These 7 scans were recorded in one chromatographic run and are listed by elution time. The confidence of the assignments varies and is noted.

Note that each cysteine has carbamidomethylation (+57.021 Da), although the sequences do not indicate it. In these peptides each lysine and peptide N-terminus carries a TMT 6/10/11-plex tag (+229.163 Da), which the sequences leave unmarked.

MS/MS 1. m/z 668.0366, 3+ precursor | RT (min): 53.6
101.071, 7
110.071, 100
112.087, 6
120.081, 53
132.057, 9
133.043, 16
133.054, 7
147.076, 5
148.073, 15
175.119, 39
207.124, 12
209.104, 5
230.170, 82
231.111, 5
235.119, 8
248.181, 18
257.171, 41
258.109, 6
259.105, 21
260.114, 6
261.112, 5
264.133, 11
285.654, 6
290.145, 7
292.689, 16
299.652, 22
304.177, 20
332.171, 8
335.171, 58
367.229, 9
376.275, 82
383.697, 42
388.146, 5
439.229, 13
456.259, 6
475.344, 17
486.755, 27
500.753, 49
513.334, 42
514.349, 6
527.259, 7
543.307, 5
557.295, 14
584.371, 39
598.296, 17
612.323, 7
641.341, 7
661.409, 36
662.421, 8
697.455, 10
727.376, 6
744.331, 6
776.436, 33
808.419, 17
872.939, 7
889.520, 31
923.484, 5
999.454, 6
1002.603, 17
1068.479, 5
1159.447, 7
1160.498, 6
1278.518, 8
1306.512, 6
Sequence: HCAAPPHLLN(deam)GEVK
Confidence: 0.99
Next best: n/a
Formula: C83[13C]8H146N22[15N]2O24S; Theoretical neutral mass: 2001.0872 Da; Matched intensity: 55%; Organism: Canis lupus; Measured neutral mass: 2001.088 Da
Assignments: immonium H at 110.071 | immonium C(cam) at 133.043 | internal PH-CO at 207.124 | tag ion at 230.170 | internal PH at 235.119 | b2 2+ at 264.133 | b3 2+ at 299.652 | internal PPH at 332.171 | b4 2+ at 335.171 | b1 at 367.229 | y1 at 376.275 | b5 2+ at 383.697 | y2 at 475.344 | b7 2+ at 500.753 | b2 at 527.259 | b8 2+ at 557.295 | b3 at 598.296 | y4 at 661.409 | y5 at 776.436 | y6 at 889.520 | y7 at 1002.603

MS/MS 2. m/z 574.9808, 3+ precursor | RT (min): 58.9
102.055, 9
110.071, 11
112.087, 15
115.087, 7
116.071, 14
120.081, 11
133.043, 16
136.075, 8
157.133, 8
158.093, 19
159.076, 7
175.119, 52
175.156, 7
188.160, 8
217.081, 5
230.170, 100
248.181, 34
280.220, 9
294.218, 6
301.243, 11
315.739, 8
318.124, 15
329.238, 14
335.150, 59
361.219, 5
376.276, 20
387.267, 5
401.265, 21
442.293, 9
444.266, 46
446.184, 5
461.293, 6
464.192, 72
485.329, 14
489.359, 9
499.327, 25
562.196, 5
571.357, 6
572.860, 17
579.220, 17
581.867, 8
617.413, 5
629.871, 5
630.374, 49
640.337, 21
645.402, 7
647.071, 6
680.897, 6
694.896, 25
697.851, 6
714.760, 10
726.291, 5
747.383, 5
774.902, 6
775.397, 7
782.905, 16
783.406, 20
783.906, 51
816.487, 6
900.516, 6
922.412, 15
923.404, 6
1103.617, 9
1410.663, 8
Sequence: VDKPVFN(deam)ECR
Confidence: 0.99
Next best: n/a
Formula: C70[13C]8H125N17[15N]2O22S; Theoretical neutral mass: 1721.9176 Da; Matched intensity: 62%; Measured neutral mass: 1721.921 Da
Assignments: immonium E at 102.055 | immonium R-NH3 at 112.087 | immonium F at 120.081 | immonium C(cam) at 133.043 | y1-NH3 at 158.093 | y1 at 175.119 | tag ion at 230.170 | a1 at 301.243 | y2-NH3 at 318.124 | b1 at 329.238 | y2 at 335.150 | b3 2+ at 401.265 | b2 at 444.266 | y3-H2O at 446.184 | y3 at 464.192 | b5 2+ at 499.327 | y4-NH3 at 562.196 | b6 2+ at 572.860 | y4 at 579.220 | b7 2+ at 630.374 | y8 2+ at 640.337 | b8 2+ at 694.896 | y9 2+ at 697.851 | y5 at 726.291 | y7 at 922.412

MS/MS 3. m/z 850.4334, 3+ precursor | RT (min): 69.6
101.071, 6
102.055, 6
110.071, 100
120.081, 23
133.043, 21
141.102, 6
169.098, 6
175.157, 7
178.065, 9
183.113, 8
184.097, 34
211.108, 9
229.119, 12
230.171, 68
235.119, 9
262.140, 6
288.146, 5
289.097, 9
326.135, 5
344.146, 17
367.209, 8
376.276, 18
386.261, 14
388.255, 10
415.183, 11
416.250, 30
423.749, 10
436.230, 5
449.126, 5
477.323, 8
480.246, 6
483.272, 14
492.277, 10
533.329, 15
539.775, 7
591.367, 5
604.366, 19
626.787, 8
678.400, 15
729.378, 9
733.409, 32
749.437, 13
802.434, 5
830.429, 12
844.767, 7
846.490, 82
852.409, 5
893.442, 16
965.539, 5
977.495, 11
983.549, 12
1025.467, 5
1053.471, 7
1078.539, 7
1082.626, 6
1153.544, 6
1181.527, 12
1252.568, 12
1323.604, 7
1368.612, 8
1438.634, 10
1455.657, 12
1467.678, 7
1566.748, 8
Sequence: none found
Measured neutral mass: 2548.278 Da

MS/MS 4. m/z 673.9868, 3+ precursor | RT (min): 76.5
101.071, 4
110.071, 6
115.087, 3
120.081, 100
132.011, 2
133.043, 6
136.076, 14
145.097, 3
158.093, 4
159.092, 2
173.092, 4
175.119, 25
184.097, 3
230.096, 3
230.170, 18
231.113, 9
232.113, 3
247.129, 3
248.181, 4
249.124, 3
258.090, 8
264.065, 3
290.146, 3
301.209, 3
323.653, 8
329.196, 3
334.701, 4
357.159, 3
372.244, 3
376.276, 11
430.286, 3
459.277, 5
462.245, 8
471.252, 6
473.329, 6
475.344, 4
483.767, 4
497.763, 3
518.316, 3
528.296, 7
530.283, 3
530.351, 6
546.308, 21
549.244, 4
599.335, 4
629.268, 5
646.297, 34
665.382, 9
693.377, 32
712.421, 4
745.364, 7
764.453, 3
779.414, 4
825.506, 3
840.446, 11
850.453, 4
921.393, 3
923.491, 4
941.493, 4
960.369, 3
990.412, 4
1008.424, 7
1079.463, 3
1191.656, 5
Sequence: not identified
Measured neutral mass: 2018.939 Da

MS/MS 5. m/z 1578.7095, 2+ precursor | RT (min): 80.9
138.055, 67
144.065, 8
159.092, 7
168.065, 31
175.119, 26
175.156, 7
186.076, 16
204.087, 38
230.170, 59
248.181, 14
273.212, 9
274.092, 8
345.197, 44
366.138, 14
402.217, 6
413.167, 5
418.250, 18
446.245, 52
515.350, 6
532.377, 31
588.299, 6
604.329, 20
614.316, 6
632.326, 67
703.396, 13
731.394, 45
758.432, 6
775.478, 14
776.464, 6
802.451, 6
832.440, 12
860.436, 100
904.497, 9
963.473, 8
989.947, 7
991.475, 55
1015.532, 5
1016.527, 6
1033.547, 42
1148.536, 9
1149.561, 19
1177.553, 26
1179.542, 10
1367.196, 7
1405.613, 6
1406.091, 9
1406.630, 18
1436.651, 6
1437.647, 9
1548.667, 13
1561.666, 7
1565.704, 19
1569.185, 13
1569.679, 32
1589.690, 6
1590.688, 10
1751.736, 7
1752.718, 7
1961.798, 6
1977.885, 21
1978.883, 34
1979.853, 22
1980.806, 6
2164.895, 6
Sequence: DTWVEMWPEADECQDEENEKR at M+2
Confidence: 0.99
Next best: n/a
Formula: C128[13C]8H202N32[15N]2O48S2; Theoretical neutral mass: 3153.4061 Da; Matched intensity: 68%; Organism: Canis lupus; Measured neutral mass: 3155.404 Da (M+2 peak)
Assignments: immonium W at 159.092 | y1 at 175.119 | tag ion at 230.170 | b1 at 345.197 | internal PEAD at 413.167 | a2 at 418.250 | b2 at 446.245 | y2-NH3 at 515.350 | y2 at 532.377 | a3 at 604.329 | b3-H2O at 614.316 | b3 at 632.326 | a4 at 703.396 | b4 at 731.394 | y4-NH3 at 758.432 | a5 at 832.440 | b5 at 860.436 | y5 at 904.497 | b6 at 991.475 | y6-H2O at 1015.532 | y6-NH3 at 1016.527 | y6 at 1033.547 | a7 at 1149.561 | b7 at 1177.553 | y20 2+ at 1405.613 | y9 at 1436.651 | y9 isotope at 1437.647 | y10-NH3 at 1548.667 | y10 at 1565.704 | precursor-NH3 2+ at 1569.185 | precursor-NH3 2+ isotope at 1569.679 | y14 at 1977.885 | y14 isotope at 1978.883

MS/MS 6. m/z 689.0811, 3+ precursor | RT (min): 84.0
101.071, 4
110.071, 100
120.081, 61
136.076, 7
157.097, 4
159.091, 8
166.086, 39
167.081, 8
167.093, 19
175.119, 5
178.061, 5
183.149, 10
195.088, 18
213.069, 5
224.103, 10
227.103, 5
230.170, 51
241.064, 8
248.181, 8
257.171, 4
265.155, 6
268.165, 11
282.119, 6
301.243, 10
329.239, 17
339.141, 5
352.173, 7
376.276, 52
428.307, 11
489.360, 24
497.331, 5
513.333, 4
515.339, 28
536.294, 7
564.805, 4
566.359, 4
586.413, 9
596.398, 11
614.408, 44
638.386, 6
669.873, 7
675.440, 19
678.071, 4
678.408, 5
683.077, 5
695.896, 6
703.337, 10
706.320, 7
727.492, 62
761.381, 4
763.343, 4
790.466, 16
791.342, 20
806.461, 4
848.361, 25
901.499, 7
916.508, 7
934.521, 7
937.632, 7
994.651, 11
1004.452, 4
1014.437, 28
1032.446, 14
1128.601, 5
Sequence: no peptide assigned
Measured neutral mass: 2064.221 Da

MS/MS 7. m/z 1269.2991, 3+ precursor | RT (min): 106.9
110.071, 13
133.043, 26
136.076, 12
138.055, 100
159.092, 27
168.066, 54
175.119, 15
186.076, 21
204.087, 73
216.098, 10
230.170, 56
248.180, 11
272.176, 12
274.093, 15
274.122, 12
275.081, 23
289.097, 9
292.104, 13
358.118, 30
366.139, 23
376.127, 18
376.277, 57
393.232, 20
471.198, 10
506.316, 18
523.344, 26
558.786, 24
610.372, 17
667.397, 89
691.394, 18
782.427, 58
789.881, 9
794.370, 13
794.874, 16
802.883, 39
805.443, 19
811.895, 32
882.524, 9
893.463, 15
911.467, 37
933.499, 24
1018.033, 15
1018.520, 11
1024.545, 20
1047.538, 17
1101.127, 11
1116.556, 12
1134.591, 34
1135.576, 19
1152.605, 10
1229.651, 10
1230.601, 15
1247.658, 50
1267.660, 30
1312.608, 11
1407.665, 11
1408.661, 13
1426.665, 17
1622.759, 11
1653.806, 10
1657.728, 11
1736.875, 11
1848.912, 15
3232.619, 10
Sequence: YIGQNQNSICNTLLWLTENCQLEN(deam)GSFK at M+2
Confidence: 0.90
Next best: n/a
Formula: C160[13C]8H261N41[15N]2O53S2; Theoretical neutral mass: 3802.8700 Da; Matched intensity: 57%; Measured neutral mass: 3804.875 Da (M+2 peak)
Assignments: immonium C(cam) at 133.043 | immonium Y at 136.076 | immonium W at 159.092 | internal NT at 216.098 | tag ion at 230.170 | internal IC at 274.122 | internal CN at 275.081 | internal CQ at 289.097 | internal CNT-H2O at 358.118 | internal CNT at 376.127 | y1 at 376.277 | b1 at 393.232 | b2 at 506.316 | y2 at 523.344 | y3 at 610.372 | y4 at 667.397 | b4 at 691.394 | y5 at 782.427 | b5 at 805.443 | y6-H2O at 893.463 | y6 at 911.467 | b6 at 933.499 | y7 at 1024.545 | b7 at 1047.538 | b8-H2O at 1116.556 | b8 at 1134.591 | y8-NH3 at 1135.576 | y8 at 1152.605 | b9-H2O at 1229.651 | b9 at 1247.658 | b10 at 1407.665 | y10-H2O at 1408.661 | y10 at 1426.665 | b12 at 1622.759 | b14 at 1848.912

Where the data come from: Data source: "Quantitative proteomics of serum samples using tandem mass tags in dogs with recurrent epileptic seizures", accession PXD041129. The sample comes from Canis lupus. The sample: material: serum. Digest: trypsin. Mass spectrometer used: Q Exactive.